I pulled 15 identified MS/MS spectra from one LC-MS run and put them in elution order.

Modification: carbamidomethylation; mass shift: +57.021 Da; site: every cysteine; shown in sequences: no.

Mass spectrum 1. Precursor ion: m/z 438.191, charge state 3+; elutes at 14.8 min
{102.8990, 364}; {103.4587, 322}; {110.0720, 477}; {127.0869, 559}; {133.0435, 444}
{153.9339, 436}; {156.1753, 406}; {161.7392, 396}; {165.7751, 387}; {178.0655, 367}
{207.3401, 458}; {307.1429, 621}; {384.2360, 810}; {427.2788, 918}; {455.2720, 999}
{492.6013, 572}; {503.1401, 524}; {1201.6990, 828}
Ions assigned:
b(2)-NH3++	127.0869
immonium C(cam)	133.0435
y(2)+	307.1429
b(3)+	384.2360
a(4)+	427.2788
b(4)+	455.2720
Candidate: RINASGSCCCK, probability 0.90
Elemental formula: C48H85N19O18S3 | Theoretical neutral mass: 1311.5482 Da | Bond coverage: 3 of 10 | Precursor neutral mass: 1311.551 Da

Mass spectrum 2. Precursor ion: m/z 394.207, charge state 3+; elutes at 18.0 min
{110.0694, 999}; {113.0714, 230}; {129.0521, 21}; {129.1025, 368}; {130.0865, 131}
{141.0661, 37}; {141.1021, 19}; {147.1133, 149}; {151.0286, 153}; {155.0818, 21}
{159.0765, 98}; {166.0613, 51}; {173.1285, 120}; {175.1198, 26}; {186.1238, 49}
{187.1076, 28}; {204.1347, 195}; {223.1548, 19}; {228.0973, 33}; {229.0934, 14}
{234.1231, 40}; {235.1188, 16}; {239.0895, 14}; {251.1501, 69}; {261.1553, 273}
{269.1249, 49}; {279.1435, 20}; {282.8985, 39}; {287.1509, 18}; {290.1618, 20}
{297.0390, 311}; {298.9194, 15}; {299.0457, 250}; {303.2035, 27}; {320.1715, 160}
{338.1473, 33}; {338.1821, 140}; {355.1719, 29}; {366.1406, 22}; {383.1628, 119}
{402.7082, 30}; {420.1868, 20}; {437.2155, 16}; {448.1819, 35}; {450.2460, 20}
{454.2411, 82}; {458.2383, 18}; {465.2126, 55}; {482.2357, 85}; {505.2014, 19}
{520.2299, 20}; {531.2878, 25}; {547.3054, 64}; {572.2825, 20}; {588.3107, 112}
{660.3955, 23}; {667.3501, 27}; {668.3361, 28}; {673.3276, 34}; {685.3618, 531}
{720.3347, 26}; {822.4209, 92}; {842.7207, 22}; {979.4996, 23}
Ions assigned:
immonium H	110.0694
y(1)-H2O+	129.1025
y(1)-NH3+	130.0865
b(2)-H2O+	141.0661
y(1)+	147.1133
internal PG	155.0818
b(2)+	159.0765
y(2)-H2O+	186.1238
y(2)-NH3+	187.1076
y(2)+	204.1347
internal IH-CO	223.1548
b(3)-H2O+	228.0973
internal NN	229.0934
internal HP	235.1188
internal IH	251.1501
internal PGN	269.1249
y(3)+	303.2035
internal SIH-H2O	320.1715
internal SIH	338.1821
internal PGNNV	482.2357
y(5)+	531.2878
y(6)+	588.3107
y(7)-NH3+	668.3361
y(7)+	685.3618
y(8)+	822.4209
Candidate: GTSIHPGNNVGK, probability 0.99
Elemental formula: C49H81N17O17 | Theoretical neutral mass: 1179.5996 Da | Bond coverage: 8 of 11 | Precursor neutral mass: 1179.599 Da

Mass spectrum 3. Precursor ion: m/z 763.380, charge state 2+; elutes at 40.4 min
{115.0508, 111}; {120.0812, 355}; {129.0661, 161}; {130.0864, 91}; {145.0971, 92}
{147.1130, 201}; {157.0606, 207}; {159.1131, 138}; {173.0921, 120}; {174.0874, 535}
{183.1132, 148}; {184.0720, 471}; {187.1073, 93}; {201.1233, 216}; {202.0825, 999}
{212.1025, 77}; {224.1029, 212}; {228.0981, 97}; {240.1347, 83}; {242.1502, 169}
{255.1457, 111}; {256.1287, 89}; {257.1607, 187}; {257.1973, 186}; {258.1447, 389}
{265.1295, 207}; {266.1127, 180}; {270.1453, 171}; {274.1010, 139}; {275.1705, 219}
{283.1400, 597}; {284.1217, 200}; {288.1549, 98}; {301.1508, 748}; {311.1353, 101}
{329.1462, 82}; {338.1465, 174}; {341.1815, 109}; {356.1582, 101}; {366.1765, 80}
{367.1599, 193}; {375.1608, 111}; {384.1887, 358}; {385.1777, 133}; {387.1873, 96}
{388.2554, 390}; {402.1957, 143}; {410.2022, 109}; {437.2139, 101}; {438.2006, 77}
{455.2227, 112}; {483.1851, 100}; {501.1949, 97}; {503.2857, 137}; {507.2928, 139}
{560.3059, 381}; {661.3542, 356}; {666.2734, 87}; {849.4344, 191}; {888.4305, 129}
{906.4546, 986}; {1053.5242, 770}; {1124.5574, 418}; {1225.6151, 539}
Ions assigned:
immonium F	120.0812
y(1)-NH3+	130.0864
internal TA-CO	145.0971
y(1)+	147.1130
internal SV-CO	159.1131
internal TA	173.0921
a(2)+	174.0874
internal VT-H2O	183.1132
b(2)-H2O+	184.0720
internal SV	187.1073
internal VT	201.1233
b(2)+	202.0825
internal LQ	242.1502
y(2)-H2O+	257.1607
y(2)-NH3+	258.1447
internal SVT-H2O	270.1453
y(2)+	275.1705
b(3)-H2O+	283.1400
b(3)-NH3+	284.1217
internal SVT	288.1549
b(3)+	301.1508
b(4)-H2O+	384.1887
b(4)-NH3+	385.1777
internal TGDL	387.1873
y(3)+	388.2554
b(4)+	402.1957
b(5)-H2O+	455.2227
y(4)+	503.2857
y(5)+	560.3059
y(6)+	661.3542
y(8)+	849.4344
y(9)+	906.4546
y(10)+	1053.5242
y(11)+	1124.5574
y(12)+	1225.6151
Candidate: NSVTAFGSTTGDLQK, probability 0.99
Elemental formula: C64H104N18O25 | Theoretical neutral mass: 1524.7420 Da | Bond coverage: 12 of 14 | Precursor neutral mass: 1524.745 Da

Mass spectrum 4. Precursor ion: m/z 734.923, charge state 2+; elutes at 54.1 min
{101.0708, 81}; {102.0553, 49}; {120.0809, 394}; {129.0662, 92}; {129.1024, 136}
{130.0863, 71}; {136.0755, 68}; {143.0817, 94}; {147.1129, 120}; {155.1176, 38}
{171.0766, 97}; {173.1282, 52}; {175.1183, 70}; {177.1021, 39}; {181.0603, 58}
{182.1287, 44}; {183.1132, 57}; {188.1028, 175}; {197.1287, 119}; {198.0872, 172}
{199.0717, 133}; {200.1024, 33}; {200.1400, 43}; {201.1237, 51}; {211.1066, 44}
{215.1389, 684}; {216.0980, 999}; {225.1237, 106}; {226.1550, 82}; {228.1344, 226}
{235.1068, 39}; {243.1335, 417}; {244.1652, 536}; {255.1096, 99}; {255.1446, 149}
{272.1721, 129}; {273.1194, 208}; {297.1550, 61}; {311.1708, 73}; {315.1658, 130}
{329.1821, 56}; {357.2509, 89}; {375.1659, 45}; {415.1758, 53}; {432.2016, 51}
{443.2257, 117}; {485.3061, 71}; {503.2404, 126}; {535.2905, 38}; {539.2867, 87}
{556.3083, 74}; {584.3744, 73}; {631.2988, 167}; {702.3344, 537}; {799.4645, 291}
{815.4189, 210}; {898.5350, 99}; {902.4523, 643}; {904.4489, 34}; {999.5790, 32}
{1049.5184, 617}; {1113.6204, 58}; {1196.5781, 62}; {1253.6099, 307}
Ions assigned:
immonium Q	101.0708
a(1)+	102.0553
y(1)-H2O+	129.1024
y(1)-NH3+	130.0863
y(1)+	147.1129
a(2)+	215.1389
b(2)-H2O+	225.1237
y(2)-H2O+	226.1550
b(2)+	243.1335
y(2)+	244.1652
internal NTV-H2O	297.1550
internal LNT-H2O	311.1708
internal NTV	315.1658
internal LNT	329.1821
y(3)+	357.2509
internal SQVQ	443.2257
y(4)+	485.3061
y(5)+	584.3744
y(7)+	799.4645
y(8)+	898.5350
y(9)+	999.5790
y(10)+	1113.6204
Candidate: ELLNTVSQVQLPK, probability 0.99
Elemental formula: C65H113N17O21 | Theoretical neutral mass: 1467.8297 Da | Bond coverage: 10 of 12 | Precursor neutral mass: 1467.831 Da
Likely co-fragmented peptide: NTGFFSIAQACPR/2 at m/z 734.85, with y(1)+ 175.1183, b(2)+ 216.0980, y(2)+ 272.1721, b(3)+ 273.1194, y(3)+ 432.2016, y(4)+ 503.2404, y(5)+ 631.2988, y(6)+ 702.3344, y(7)+ 815.4189, y(8)+ 902.4523, y(9)+ 1049.5184, y(10)+ 1196.5781, y(11)+ 1253.6099

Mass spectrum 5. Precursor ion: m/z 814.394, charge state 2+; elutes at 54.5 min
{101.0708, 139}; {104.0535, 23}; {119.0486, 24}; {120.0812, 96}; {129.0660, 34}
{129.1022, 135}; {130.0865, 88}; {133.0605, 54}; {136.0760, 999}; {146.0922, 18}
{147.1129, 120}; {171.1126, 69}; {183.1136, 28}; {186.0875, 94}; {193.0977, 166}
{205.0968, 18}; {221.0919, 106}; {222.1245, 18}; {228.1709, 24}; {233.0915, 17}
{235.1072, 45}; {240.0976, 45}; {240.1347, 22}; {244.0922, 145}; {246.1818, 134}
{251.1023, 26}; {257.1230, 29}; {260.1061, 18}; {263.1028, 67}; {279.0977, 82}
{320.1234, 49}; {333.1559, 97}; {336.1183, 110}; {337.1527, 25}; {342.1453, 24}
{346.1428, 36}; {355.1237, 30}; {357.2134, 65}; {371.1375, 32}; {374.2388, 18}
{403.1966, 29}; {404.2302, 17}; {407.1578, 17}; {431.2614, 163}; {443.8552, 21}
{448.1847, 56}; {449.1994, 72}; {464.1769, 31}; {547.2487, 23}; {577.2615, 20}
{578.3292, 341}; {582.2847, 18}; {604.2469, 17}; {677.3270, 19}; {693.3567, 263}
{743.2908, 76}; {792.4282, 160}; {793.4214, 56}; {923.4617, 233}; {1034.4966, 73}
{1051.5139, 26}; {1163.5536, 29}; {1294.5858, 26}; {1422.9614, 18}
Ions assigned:
immonium Q	101.0708
immonium M	104.0535
immonium F	120.0812
y(1)-H2O+	129.1022
y(1)-NH3+	130.0865
immonium Y	136.0760
y(1)+	147.1129
b(2)+	171.1126
internal GQ	186.0875
internal GY-CO	193.0977
internal FG	205.0968
internal GY	221.0919
y(2)-H2O+	228.1709
internal DF-CO	235.1072
internal DQ	244.0922
y(2)+	246.1818
internal YD-CO	251.1023
internal QQ	257.1230
internal QM	260.1061
internal DF	263.1028
internal YD	279.0977
internal DFG	320.1234
internal FGQ	333.1559
internal GYD	336.1183
internal MVD	346.1428
y(3)-NH3+	357.2134
y(3)+	374.2388
internal YDQ	407.1578
y(4)+	431.2614
internal DFGQ	448.1847
b(4)+	449.1994
internal GYDQ	464.1769
b(5)+	577.2615
y(5)+	578.3292
y(6)+	693.3567
y(7)+	792.4282
y(8)+	923.4617
y(9)-NH3+	1034.4966
y(9)+	1051.5139
Candidate: IGYDQQMVDFGQVK, probability 0.99
Elemental formula: C72H110N18O23S | Theoretical neutral mass: 1626.7712 Da | Bond coverage: 11 of 13 | Precursor neutral mass: 1626.773 Da

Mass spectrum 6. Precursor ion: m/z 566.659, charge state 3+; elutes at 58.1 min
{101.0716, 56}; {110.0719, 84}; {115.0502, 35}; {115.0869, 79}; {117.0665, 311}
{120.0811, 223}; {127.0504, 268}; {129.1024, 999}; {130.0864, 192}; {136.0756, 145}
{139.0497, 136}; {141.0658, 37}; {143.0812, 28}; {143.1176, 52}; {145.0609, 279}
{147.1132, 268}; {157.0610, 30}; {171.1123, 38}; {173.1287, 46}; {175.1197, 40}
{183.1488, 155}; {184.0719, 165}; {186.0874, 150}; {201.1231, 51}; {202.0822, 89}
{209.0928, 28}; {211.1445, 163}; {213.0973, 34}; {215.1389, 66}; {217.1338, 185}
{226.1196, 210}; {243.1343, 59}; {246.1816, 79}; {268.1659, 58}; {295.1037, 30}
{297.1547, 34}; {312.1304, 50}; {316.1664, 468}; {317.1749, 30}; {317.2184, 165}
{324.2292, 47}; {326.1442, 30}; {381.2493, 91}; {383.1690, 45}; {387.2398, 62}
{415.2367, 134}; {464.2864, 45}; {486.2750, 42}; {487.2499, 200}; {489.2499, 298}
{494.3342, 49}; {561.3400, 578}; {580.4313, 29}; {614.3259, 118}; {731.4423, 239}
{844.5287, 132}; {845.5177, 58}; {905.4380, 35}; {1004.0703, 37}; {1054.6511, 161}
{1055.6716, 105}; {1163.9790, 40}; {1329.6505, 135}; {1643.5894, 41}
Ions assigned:
a(2)+	117.0665
immonium F	120.0811
b(2)-H2O+	127.0504
y(1)-H2O+	129.1024
y(1)-NH3+	130.0864
b(2)+	145.0609
y(1)+	147.1132
b(3)-H2O+	184.0719
internal GGA	186.0874
b(3)+	202.0822
y(2)+	246.1816
internal GLP	268.1659
b(5)-H2O+	312.1304
internal PFA	316.1664
y(3)+	317.2184
internal PLL	324.2292
internal PLLG	381.2493
b(6)-H2O+	383.1690
internal GLPF	415.2367
y(4)+	464.2864
internal PLLGL	494.3342
y(5)+	561.3400
y(7)+	731.4423
y(8)+	844.5287
Candidate: GSGGAADKPLLGLPFAVK, probability 0.99
Elemental formula: C78H128N20O22 | Theoretical neutral mass: 1696.9512 Da | Bond coverage: 9 of 17 | Precursor neutral mass: 1696.955 Da

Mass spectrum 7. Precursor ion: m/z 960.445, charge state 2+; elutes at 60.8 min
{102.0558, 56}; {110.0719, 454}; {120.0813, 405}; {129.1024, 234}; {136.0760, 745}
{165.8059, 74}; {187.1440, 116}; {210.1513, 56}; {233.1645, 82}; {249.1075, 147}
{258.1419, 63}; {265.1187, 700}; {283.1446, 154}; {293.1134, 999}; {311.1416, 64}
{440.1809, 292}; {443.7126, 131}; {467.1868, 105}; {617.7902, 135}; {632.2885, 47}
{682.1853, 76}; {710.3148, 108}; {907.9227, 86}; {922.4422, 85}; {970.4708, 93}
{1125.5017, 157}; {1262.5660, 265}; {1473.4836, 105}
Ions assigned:
immonium E	102.0558
immonium H	110.0719
immonium F	120.0813
immonium Y	136.0760
y(2)+	249.1075
a(2)+	265.1187
b(2)+	293.1134
b(3)+	440.1809
internal VDDH	467.1868
y(10)-H2O++	617.7902
b(9)+	1125.5017
b(10)+	1262.5660
Candidate: YEFLDKVDDHVFYTE, probability 0.90
Elemental formula: C90H122N18O29 | Theoretical neutral mass: 1918.8625 Da | Bond coverage: 5 of 14 | Precursor neutral mass: 1918.875 Da

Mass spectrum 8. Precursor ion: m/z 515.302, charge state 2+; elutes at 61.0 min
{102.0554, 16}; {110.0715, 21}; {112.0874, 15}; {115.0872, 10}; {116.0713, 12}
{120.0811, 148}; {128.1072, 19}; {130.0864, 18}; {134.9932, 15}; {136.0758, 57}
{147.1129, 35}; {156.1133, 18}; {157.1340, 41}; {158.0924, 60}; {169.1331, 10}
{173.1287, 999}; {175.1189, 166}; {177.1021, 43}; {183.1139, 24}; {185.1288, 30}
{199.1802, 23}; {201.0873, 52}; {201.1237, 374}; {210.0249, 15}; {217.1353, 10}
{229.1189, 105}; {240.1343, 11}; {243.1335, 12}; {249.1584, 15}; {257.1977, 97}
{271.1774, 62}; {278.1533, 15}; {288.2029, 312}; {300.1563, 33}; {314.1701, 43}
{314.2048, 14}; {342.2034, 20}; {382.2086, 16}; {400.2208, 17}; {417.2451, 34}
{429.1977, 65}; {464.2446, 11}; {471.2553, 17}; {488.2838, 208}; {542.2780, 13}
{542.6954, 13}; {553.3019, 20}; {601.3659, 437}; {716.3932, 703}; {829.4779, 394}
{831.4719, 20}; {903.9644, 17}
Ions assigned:
immonium E	102.0554
immonium R-NH3	112.0874
internal IA-CO	157.1340
y(1)-NH3+	158.0924
a(2)+	173.1287
y(1)+	175.1189
b(2)-H2O+	183.1139
internal IA	185.1288
internal AE	201.0873
b(2)+	201.1237
internal ID	229.1189
internal EL	243.1335
y(2)-NH3+	271.1774
y(2)+	288.2029
internal DIA	300.1563
internal IAE	314.1701
b(3)+	314.2048
internal LID	342.2034
y(3)-NH3+	400.2208
y(3)+	417.2451
internal DIAE	429.1977
y(4)-NH3+	471.2553
y(4)+	488.2838
y(5)+	601.3659
y(6)+	716.3932
y(7)+	829.4779
Candidate: SLIDIAELR, probability 0.99
Elemental formula: C45H80N12O15 | Theoretical neutral mass: 1028.5866 Da | Bond coverage: 7 of 8 | Precursor neutral mass: 1028.589 Da

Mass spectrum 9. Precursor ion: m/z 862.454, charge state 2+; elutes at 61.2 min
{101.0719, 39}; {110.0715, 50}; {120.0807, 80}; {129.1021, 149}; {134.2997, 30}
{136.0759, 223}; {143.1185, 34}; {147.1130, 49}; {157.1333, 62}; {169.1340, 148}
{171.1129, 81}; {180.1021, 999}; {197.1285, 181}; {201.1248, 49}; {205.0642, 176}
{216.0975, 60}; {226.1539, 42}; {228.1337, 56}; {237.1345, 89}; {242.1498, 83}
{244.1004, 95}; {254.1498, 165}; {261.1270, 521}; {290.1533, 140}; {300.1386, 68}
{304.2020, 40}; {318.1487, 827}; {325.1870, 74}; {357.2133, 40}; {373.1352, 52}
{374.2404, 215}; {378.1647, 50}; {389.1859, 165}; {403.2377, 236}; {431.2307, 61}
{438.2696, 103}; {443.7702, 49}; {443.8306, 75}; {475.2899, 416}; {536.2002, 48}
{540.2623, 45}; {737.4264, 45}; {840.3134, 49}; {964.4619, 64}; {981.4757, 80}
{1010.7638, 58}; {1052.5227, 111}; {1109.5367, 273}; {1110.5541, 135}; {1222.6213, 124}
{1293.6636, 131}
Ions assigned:
y(1)-H2O+	129.1021
immonium Y	136.0759
internal GI-CO	143.1185
y(1)+	147.1130
internal GI	171.1129
b(2)-CH4SO+	197.1285
internal VT	201.1248
internal M(+15.99)G	205.0642
internal TN	216.0975
internal NL	228.1337
internal GIA	242.1498
b(3)-CH4SO+	254.1498
b(2)+	261.1270
a(3)+	290.1533
b(3)-H2O+	300.1386
b(3)+	318.1487
y(3)-NH3+	357.2133
internal GAED	373.1352
y(3)+	374.2404
internal DYV	378.1647
internal M(+15.99)GIA	389.1859
a(4)+	403.2377
b(4)+	431.2307
b(5)-CH4SO+	438.2696
y(4)+	475.2899
y(6)+	737.4264
y(8)-NH3+	964.4619
y(8)+	981.4757
y(9)+	1052.5227
y(10)+	1109.5367
y(11)+	1222.6213
y(12)+	1293.6636
Candidate: LM(+15.99)GIALGAEDYVTNLK, probability 0.99
Elemental formula: C76H126N18O25S | Theoretical neutral mass: 1722.8862 Da | Bond coverage: 11 of 15 | Precursor neutral mass: 1722.893 Da

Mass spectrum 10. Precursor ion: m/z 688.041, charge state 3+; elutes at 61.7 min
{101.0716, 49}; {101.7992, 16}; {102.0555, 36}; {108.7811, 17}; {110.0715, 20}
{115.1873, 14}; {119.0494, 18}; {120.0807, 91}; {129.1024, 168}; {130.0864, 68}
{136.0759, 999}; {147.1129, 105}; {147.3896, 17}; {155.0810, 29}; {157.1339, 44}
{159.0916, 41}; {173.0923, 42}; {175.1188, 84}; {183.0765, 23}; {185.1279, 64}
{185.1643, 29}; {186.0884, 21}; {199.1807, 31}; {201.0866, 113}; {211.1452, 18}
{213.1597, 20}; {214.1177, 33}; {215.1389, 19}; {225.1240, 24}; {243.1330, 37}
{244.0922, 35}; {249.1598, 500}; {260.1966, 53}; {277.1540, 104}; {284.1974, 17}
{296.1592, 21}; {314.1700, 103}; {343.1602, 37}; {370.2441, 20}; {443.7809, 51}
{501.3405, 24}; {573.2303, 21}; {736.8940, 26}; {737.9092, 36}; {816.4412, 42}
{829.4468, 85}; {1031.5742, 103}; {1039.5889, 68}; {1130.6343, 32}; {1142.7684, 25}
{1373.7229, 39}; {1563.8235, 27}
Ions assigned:
immonium Q	101.0716
immonium E	102.0555
y(1)-H2O+	129.1024
y(1)-NH3+	130.0864
immonium Y	136.0759
y(1)+	147.1129
internal AI-CO	157.1339
internal EA-CO	173.0923
internal EA-H2O	183.0765
internal AI	185.1279
internal IV-CO	185.1643
internal EA	201.0866
internal IV	213.1597
internal VN	214.1177
internal LE-CO	215.1389
internal LE-H2O	225.1240
internal LE	243.1330
internal NE	244.0922
a(2)+	249.1598
y(2)+	260.1966
b(2)+	277.1540
internal AIV	284.1974
internal LEA-H2O	296.1592
internal LEA	314.1700
internal VNE	343.1602
y(3)-H2O+	370.2441
y(4)+	501.3405
y(13)++	736.8940
y(7)+	816.4412
y(9)+	1031.5742
y(10)+	1130.6343
y(12)+	1373.7229
Candidate: YLEAIVNEVSKEGEIQIK, probability 0.99
Elemental formula: C92H152N22O31 | Theoretical neutral mass: 2061.0994 Da | Bond coverage: 9 of 17 | Precursor neutral mass: 2061.101 Da

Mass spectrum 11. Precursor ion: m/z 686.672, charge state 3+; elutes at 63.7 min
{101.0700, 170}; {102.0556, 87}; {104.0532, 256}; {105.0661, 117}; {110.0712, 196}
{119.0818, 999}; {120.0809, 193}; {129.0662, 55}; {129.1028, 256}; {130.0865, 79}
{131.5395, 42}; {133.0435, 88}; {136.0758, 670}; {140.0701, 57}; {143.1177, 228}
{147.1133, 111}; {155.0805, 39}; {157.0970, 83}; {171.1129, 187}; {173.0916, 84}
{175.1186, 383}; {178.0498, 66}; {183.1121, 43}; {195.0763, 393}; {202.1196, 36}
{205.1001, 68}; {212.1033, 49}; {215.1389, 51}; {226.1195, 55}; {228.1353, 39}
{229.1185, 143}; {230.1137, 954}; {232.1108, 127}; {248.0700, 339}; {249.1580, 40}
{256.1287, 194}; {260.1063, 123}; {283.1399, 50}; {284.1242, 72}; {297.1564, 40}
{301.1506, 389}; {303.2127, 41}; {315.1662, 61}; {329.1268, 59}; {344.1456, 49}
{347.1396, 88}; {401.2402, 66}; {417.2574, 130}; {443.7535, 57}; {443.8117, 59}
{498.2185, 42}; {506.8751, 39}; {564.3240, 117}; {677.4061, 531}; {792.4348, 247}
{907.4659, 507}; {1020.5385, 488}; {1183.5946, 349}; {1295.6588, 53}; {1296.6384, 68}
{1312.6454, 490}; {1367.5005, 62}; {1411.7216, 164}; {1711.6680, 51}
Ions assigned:
immonium Q	101.0700
immonium E	102.0556
immonium F	120.0809
immonium C(cam)	133.0435
immonium Y	136.0758
internal AV-CO	143.1177
internal AV	171.1129
y(1)+	175.1186
a(2)+	202.1196
b(2)-H2O+	212.1033
internal VE	229.1185
b(2)+	230.1137
internal CV-CO	232.1108
internal SC	248.0700
internal CV	260.1063
b(3)-H2O+	283.1399
b(3)-NH3+	284.1242
b(3)+	301.1506
y(2)+	303.2127
internal VSC-H2O	329.1268
internal LDD	344.1456
internal VSC	347.1396
y(3)+	417.2574
y(4)+	564.3240
y(5)+	677.4061
y(6)+	792.4348
y(7)+	907.4659
y(8)+	1020.5385
y(9)+	1183.5946
y(10)+	1312.6454
y(11)+	1411.7216
Candidate: TQAVSCVEYLDDLFNKR, probability 0.99
Elemental formula: C89H140N24O30S | Theoretical neutral mass: 2056.9888 Da | Bond coverage: 13 of 16 | Precursor neutral mass: 2056.994 Da

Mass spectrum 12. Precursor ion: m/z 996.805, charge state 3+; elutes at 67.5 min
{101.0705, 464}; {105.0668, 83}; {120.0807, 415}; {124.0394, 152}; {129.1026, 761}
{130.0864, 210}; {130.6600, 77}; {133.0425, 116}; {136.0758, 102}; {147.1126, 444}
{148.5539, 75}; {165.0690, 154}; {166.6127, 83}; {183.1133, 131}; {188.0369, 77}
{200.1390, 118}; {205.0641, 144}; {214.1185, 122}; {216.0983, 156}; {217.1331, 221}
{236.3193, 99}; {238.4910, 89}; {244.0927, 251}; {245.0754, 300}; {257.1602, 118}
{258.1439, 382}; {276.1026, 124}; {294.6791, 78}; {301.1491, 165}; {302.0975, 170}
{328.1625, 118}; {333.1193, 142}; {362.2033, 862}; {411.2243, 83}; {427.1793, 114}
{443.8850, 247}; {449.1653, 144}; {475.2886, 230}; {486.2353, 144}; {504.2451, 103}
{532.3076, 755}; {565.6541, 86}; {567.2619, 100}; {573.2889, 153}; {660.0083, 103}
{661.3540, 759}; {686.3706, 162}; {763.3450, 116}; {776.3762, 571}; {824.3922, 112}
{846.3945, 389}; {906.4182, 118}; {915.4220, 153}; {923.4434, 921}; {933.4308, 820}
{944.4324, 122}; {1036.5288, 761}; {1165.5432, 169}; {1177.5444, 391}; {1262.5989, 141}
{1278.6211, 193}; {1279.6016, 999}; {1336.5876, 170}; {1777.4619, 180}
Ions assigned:
immonium Q	101.0705
immonium F	120.0807
y(1)-H2O+	129.1026
y(1)-NH3+	130.0864
immonium C(cam)	133.0425
y(1)+	147.1126
internal GM(+15.99)	205.0641
internal VN	214.1185
internal SQ	216.0983
internal NE	244.0927
internal DE	245.0754
y(2)-H2O+	257.1602
y(2)-NH3+	258.1439
internal M(+15.99)Q	276.1026
internal DEG	302.0975
internal GM(+15.99)Q	333.1193
y(3)+	362.2033
internal FDEG	449.1653
y(4)+	475.2886
internal NELF	504.2451
y(5)+	532.3076
b(5)+	573.2889
y(6)+	661.3540
b(6)+	686.3706
y(7)+	776.3762
b(7)+	846.3945
y(16)++	906.4182
b(8)-H2O+	915.4220
y(8)+	923.4434
b(8)+	933.4308
y(9)+	1036.5288
b(10)+	1177.5444
y(11)-NH3+	1262.5989
b(11)+	1278.6211
y(11)+	1279.6016
Candidate: KLDESLCSPFTGM(+15.99)QVNELFDEGLSQK, probability 0.99
Elemental formula: C128H202N32O46S2 | Theoretical neutral mass: 2987.3892 Da | Bond coverage: 15 of 25 | Precursor neutral mass: 2987.393 Da

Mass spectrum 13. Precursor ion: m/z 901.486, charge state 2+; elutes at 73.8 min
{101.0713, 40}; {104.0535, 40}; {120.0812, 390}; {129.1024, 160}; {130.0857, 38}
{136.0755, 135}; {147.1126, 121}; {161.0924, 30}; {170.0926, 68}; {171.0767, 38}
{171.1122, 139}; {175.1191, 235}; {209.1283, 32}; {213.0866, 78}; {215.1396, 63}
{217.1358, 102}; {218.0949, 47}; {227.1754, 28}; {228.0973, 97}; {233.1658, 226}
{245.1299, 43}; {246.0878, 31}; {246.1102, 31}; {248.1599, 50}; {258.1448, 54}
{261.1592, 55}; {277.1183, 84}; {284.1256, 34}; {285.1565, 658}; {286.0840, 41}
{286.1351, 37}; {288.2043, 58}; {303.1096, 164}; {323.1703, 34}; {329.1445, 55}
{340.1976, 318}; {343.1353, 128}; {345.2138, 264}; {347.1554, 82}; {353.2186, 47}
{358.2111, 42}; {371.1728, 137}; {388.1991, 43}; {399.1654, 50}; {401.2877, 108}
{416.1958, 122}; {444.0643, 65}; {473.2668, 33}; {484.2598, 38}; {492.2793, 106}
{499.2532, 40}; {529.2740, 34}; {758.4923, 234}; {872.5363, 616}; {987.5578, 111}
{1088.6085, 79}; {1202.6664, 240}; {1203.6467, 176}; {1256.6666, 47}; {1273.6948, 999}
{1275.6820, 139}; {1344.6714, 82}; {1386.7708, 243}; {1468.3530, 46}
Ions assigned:
immonium M	104.0535
immonium F	120.0812
b(2)+	171.1122
y(1)+	175.1191
internal MI-CO	217.1358
internal LL	227.1754
internal FL-CO	233.1658
internal MI	245.1299
internal FL	261.1592
b(3)+	285.1565
y(2)+	288.2043
internal GNM	303.1096
internal PFL	358.2111
a(4)+	388.1991
b(4)-NH3+	399.1654
y(3)+	401.2877
b(4)+	416.1958
b(5)+	529.2740
y(6)+	758.4923
y(7)+	872.5363
y(8)+	987.5578
y(9)+	1088.6085
y(10)+	1202.6664
y(11)-NH3+	1256.6666
y(11)+	1273.6948
y(12)+	1386.7708
Candidate: IGNMIANTDNPFLLLR, probability 0.99
Elemental formula: C80H132N22O23S | Theoretical neutral mass: 1800.9556 Da | Bond coverage: 12 of 15 | Precursor neutral mass: 1800.957 Da
Likely co-fragmented peptide: TSGTIGDIGIYSFFPTK/2 at m/z 902.46, with y(1)+ 147.1126, b(3)+ 246.1102, y(2)+ 248.1599, y(3)+ 345.2138, b(4)+ 347.1554, y(4)+ 492.2793

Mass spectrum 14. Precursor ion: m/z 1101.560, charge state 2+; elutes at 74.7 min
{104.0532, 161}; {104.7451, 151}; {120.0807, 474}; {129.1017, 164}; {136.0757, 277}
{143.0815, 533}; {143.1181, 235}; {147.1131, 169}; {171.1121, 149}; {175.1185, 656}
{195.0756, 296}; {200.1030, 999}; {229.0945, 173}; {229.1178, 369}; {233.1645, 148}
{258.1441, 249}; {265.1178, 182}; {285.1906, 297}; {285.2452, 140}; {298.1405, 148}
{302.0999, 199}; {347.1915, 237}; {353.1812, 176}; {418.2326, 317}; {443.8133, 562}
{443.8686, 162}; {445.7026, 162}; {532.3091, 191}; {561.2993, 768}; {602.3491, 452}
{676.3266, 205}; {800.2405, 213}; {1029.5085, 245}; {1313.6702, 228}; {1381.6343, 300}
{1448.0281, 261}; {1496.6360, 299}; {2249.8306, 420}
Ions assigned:
immonium F	120.0807
y(1)-H2O+	129.1017
immonium Y	136.0757
b(2)+	143.0815
y(1)+	147.1131
b(3)+	200.1030
y(2)-H2O+	258.1441
y(3)+	347.1915
y(4)+	418.2326
y(6)+	602.3491
y(9)+	1029.5085
Candidate: AAGLNNSDALFVYTYALAAEK, probability 0.90
Elemental formula: C100H152N24O32 | Theoretical neutral mass: 2201.1004 Da | Bond coverage: 7 of 20 | Precursor neutral mass: 2201.105 Da

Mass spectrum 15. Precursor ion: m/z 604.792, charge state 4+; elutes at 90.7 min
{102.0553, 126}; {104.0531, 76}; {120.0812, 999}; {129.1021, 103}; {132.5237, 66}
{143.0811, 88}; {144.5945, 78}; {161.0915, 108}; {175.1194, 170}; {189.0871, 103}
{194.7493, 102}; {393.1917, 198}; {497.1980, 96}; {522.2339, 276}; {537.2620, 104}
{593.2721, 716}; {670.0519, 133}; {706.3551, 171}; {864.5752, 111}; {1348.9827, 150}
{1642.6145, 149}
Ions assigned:
immonium E	102.0553
immonium M	104.0531
immonium F	120.0812
a(2)+	161.0915
y(1)+	175.1194
b(2)+	189.0871
y(3)+	393.1917
y(4)+	522.2339
y(5)+	593.2721
y(6)+	706.3551
Candidate: TSMDSDKIVENIETFLAEMSR, probability 0.90
Elemental formula: C101H166N26O38S2 | Theoretical neutral mass: 2415.1298 Da | Bond coverage: 6 of 20 | Precursor neutral mass: 2415.139 Da

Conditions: The digesting enzyme was trypsin. Which instrument? Q Exactive.